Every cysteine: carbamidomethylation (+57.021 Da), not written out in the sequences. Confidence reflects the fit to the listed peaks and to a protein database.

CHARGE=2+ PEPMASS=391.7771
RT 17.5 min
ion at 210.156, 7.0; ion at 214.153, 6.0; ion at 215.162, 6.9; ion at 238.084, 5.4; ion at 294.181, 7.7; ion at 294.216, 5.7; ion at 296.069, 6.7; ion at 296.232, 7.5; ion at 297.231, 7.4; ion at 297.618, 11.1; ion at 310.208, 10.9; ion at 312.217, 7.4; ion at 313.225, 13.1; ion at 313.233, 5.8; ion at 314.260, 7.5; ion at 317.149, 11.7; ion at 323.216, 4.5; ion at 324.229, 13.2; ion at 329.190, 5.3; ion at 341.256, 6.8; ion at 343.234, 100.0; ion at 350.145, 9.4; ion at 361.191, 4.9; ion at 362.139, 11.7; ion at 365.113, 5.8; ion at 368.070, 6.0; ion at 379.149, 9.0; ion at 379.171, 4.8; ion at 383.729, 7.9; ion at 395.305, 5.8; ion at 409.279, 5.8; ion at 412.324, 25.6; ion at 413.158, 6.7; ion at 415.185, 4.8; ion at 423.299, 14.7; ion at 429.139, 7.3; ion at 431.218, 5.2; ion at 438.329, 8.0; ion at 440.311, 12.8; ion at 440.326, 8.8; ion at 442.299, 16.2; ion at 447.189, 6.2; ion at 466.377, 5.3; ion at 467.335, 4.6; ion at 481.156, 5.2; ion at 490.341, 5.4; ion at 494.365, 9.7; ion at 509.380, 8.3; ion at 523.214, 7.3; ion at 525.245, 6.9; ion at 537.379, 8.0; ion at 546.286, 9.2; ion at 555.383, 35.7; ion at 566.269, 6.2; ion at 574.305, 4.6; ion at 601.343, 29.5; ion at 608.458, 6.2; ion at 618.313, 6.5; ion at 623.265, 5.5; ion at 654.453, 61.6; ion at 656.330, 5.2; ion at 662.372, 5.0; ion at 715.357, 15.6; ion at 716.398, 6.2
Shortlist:
* KVLVPVK, 99%
Calculated mass: 781.5426 Da; Precursor error: -3.7 ppm; Backbone bonds with an ion: 5 of 6; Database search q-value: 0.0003; Source protein: Electron transfer flavoprotein subunit beta (CCNA_00764, A0A0H3C4K0); Location: 2-8; Species: Caulobacter vibrioides
Peak annotations:
343.23: y(3)
654.45: y(6)
555.38: y(5)
442.30: y(4)
423.30: b(4)-NH3
324.23: b(3)-NH3
310.21: b(6)-NH3++
440.33: b(4)
509.38: a(5)
537.38: b(5)
341.26: b(3)
409.28: internal VLVP

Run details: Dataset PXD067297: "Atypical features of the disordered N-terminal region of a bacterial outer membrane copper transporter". The specimen is from Caulobacter vibrioides NA1000. Conditions of this sample: strain: NA1000; medium: PYE. Digestion enzyme: trypsin. Mass spectrometer used: timsTOF Pro.